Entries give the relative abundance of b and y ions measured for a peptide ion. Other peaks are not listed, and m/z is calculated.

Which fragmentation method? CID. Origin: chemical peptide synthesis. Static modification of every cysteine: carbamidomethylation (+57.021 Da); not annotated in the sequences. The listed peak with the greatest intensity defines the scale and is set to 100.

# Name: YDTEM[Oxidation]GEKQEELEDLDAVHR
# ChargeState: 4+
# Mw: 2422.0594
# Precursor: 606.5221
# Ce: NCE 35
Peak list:
241.645, 2% = y4^2 / 279.098, 8% = b2 / 299.159, 2% = y5^2
312.178, 4% = y2 / 355.701, 5% = y6^2 / 380.145, 1% = b3
411.246, 4% = y3 / 413.214, 5% = y7^2 / 442.549, 1% = y11^3
477.736, 4% = y8^2 / 482.283, 6% = y4 / 485.695, 3% = b8^2
509.188, 3% = b4 / 527.934, 7% = y13^3 / 534.278, 7% = y9^2
549.724, 4% = b9^2 / 570.948, 2% = y14^3 / 589.955, 14% = y15^3
597.310, 21% = y5 / 598.799, 7% = y10^2 / 614.245, 1% = b10^2
638.967, 9% = y16^3 / 663.320, 5% = y11^2 / 678.767, 5% = b11^2
681.981, 7% = y17^3 / 710.394, 5% = y6 / 713.245, 1% = b6
715.664, 100% = y18^3 / 727.350, 5% = y12^2 / 735.309, 4% = b12^2
750.323, 1% = b19^3 / 754.006, 39% = y19^3 / 791.397, 2% = y13^2
799.830, 2% = b13^2 / 825.421, 7% = y7 / 842.287, 1% = b7
857.343, 7% = b14^2 / 884.429, 1% = y15^2 / 954.464, 3% = y8
971.399, 2% = b16^2 / 1006.917, 2% = b17^2

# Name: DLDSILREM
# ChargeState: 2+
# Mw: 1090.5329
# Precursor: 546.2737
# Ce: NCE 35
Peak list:
229.118, 24% = b2 / 279.101, 19% = y2 / 344.145, 25% = b3
407.227, 5% = b7^2 / 431.177, 30% = b4 / 432.218, 8% = y7^2
435.202, 100% = y3 / 471.748, 22% = b8^2 / 488.760, 2% = y8^2
657.345, 28% = b6 / 661.370, 45% = y5 / 748.402, 34% = y6
813.446, 73% = b7 / 863.429, 89% = y7 / 942.489, 44% = b8

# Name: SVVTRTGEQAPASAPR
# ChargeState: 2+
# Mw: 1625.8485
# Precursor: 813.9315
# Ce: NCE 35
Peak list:
272.172, 13% = y2 / 286.176, 3% = b3 / 343.209, 7% = y3
387.224, 4% = b4 / 399.217, 1% = y8^2 / 430.241, 8% = y4
501.278, 5% = y5 / 515.270, 6% = b10^2 / 543.325, 20% = b5
563.796, 3% = b11^2 / 598.331, 77% = y6 / 599.315, 16% = b12^2
620.823, 8% = y12^2 / 644.373, 7% = b6 / 669.368, 44% = y7
671.347, 12% = y13^2 / 701.394, 8% = b7 / 720.881, 11% = y14^2
726.876, 3% = b15^2 / 770.416, 3% = y15^2 / 797.426, 77% = y8
830.437, 82% = b8 / 926.469, 14% = y9 / 958.495, 25% = b9
983.490, 64% = y10 / 1029.532, 71% = b10 / 1084.538, 100% = y11
1126.585, 2% = b11 / 1197.622, 16% = b12 / 1240.639, 2% = y12
1284.654, 18% = b13 / 1355.691, 54% = b14 / 1452.744, 9% = b15

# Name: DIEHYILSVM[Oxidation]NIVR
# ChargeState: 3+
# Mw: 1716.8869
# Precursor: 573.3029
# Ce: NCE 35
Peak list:
175.119, 11% = y1 / 229.118, 3% = b2 / 274.187, 34% = y2
324.679, 14% = y5^2 / 374.213, 27% = y6^2 / 386.187, 6% = b6^2
387.271, 11% = y3 / 417.729, 53% = y7^2 / 442.729, 26% = b7^2
474.271, 22% = y8^2 / 486.245, 17% = b8^2 / 495.220, 4% = b4
501.314, 47% = y4 / 530.813, 7% = y9^2 / 535.779, 13% = b9^2
609.297, 18% = b10^2 / 612.344, 1% = y10^2 / 648.350, 100% = y5
658.283, 16% = b5 / 666.319, 10% = b11^2 / 680.874, 2% = y11^2
722.861, 72% = b12^2 / 745.395, 13% = y12^2 / 747.418, 15% = y6
771.367, 39% = b6 / 772.395, 76% = b13^2 / 801.937, 2% = y13^2
834.450, 32% = y7 / 884.451, 39% = b7 / 947.534, 6% = y8
971.483, 17% = b8 / 1070.552, 4% = b9

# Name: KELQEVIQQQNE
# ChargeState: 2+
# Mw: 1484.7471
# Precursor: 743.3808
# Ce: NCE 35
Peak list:
258.145, 1% = b2 / 262.103, 7% = y2 / 371.229, 6% = b3
390.162, 8% = y3 / 499.287, 8% = b4 / 518.221, 16% = y4
548.803, 2% = b9^2 / 612.833, 17% = b10^2 / 628.330, 30% = b5
646.279, 44% = y5 / 669.854, 34% = b11^2 / 727.398, 51% = b6
759.363, 24% = y6 / 840.483, 100% = b7 / 858.432, 12% = y7
968.541, 48% = b8 / 987.474, 8% = y8 / 1096.600, 25% = b9
1115.533, 5% = y9 / 1224.658, 21% = b10 / 1228.617, 3% = y10

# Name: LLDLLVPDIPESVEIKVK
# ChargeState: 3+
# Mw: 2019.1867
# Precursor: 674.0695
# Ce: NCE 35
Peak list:
227.175, 5% = b2 / 342.202, 15% = b3 / 455.286, 10% = b4
514.803, 2% = y9^2 / 568.370, 16% = b5 / 571.345, 8% = y10^2
628.858, 2% = y11^2 / 667.439, 4% = b6 / 726.919, 66% = y13^2
783.461, 52% = y14^2 / 802.503, 1% = y7 / 840.003, 17% = y15^2
879.519, 4% = b8 / 897.517, 100% = y16^2 / 954.059, 4% = y17^2
1028.599, 8% = y9 / 1353.762, 1% = y12

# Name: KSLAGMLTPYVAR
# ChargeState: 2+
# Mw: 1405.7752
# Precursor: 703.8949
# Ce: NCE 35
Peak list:
216.134, 4% = b2 / 246.156, 3% = y2 / 294.662, 2% = b6^2
329.218, 7% = b3 / 345.224, 7% = y3 / 351.204, 2% = b7^2
353.698, 4% = y6^2 / 400.255, 12% = b4 / 401.728, 2% = b8^2
410.240, 3% = y7^2 / 450.255, 1% = b9^2 / 457.277, 14% = b5
475.760, 5% = y8^2 / 504.271, 4% = y9^2 / 508.288, 5% = y4
581.320, 5% = b11^2 / 588.317, 33% = b6 / 596.331, 12% = y11^2
605.341, 73% = y5 / 616.839, 10% = b12^2 / 639.847, 51% = y12^2
706.388, 2% = y6 / 802.449, 33% = b8 / 819.472, 78% = y7
899.502, 5% = b9 / 950.513, 34% = y8 / 1007.534, 100% = y9
1062.565, 5% = b10 / 1078.571, 52% = y10 / 1161.634, 7% = b11
1191.655, 22% = y11 / 1232.671, 12% = b12 / 1278.688, 70% = y12

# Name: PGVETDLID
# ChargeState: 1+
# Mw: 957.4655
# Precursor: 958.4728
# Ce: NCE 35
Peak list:
383.193, 12% = b4 / 484.240, 7% = b5 / 599.267, 40% = b6
712.351, 45% = b7 / 825.435, 100% = b8 / 861.420, 1% = y8

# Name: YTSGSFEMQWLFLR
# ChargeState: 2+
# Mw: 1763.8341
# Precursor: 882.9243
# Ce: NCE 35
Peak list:
265.118, 3% = b2 / 288.203, 20% = y2 / 352.150, 3% = b3
409.172, 6% = b4 / 435.271, 100% = y3 / 496.204, 8% = b5
497.271, 9% = y7^2 / 548.355, 70% = y4 / 561.792, 4% = y8^2
635.326, 7% = y9^2 / 643.272, 9% = b6 / 678.842, 10% = y10^2
707.353, 5% = y11^2 / 734.435, 90% = y5 / 750.869, 42% = y12^2
772.315, 35% = b7 / 801.393, 17% = y13^2 / 862.493, 73% = y6
903.355, 13% = b8 / 993.534, 89% = y7 / 1031.414, 26% = b9
1122.576, 73% = y8 / 1217.493, 21% = b10 / 1269.645, 55% = y9
1330.577, 37% = b11 / 1356.677, 18% = y10 / 1413.698, 20% = y11
1477.646, 14% = b12 / 1500.730, 30% = y12 / 1590.730, 11% = b13
1601.778, 2% = y13